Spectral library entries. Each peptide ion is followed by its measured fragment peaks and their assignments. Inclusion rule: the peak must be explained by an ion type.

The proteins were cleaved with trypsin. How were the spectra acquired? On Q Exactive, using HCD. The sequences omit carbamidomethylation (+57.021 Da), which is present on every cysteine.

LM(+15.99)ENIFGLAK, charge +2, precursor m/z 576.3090
120.081  53% "F immonium"
129.102  70% "y1-18"
130.086  50% "y1-17"
147.113  60% "y1"
197.128  81% "b2-64"
200.139  36% "y2-18"
201.123  9% "y2-17"
218.150  86% "y2"
242.149  9% "internal GLA"
261.127  51% "b2"
318.181  24% "internal IFG"
326.172  14% "b3-64"
331.233  24% "y3"
339.165  15% "internal ENI-18"
357.175  19% "internal ENI"
388.255  81% "y4"
390.173  10% "b3"
432.223  12% "internal NIFG"
440.213  14% "b4-64"
504.209  13% "b4"
535.323  100% "y5"
648.407  32% "y6"
757.385  16% "b7-64"
762.450  45% "y7"
873.480  15% "y8-18"
891.491  98% "y8"
974.530  23% "y9-64"
1038.530  15% "y9"
Certainty: firm

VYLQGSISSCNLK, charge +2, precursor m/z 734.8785
129.102  31% "y1-18"
130.086  7% "y1-17"
136.076  100% "Y immonium"
147.112  15% "y1"
235.144  96% "a2"
242.150  20% "internal LQ"
260.197  9% "y2"
263.139  86% "b2"
299.172  7% "internal LQG"
374.240  7% "y3"
376.225  7% "b3"
621.303  16% "y5"
708.334  35% "y6"
821.420  13% "y7"
908.453  15% "y8"
965.471  65% "y9"
1076.507  25% "y10-17"
1093.534  11% "y10"
1206.605  12% "y11"
Certainty: firm

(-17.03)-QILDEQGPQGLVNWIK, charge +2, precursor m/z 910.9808
129.103  58% "y1-18"
130.086  43% "y1-17"
147.113  67% "y1"
159.092  29% "W immonium"
197.129  17% "a2"
260.198  36% "y2"
283.140  29% "internal QGP"
338.209  35% "b3"
358.161  52% "internal LDE"
396.225  18% "internal PQGL"
400.198  17% "internal VNW"
446.277  30% "y3"
453.235  69% "b4"
560.320  78% "y4"
659.389  50% "y5"
767.357  28% "b7"
829.500  53% "y7"
1049.485  14% "b10"
1054.608  52% "y9"
1094.603  17% "y10-17"
1111.625  100% "y10"
1222.666  17% "y11-17"
Certainty: firm

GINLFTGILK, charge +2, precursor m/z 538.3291
120.081  19% "F immonium"
129.102  14% "y1-18"
130.086  11% "y1-17"
143.118  100% "a2"
147.113  16% "y1"
171.113  26% "b2"
200.139  27% "internal IN-28"
228.134  10% "internal IN"
242.186  4% "y2-18"
249.123  4% "internal FT"
260.196  20% "y2"
272.161  10% "internal TGI"
285.156  20% "b3"
373.279  3% "y3"
375.202  5% "internal NLF"
419.229  8% "internal LFTG"
430.304  14% "y4"
531.352  20% "y5"
628.346  3% "b6-18"
678.417  36% "y6"
791.498  9% "y7"
888.529  6% "y8-17"
905.549  18% "y8"
Certainty: firm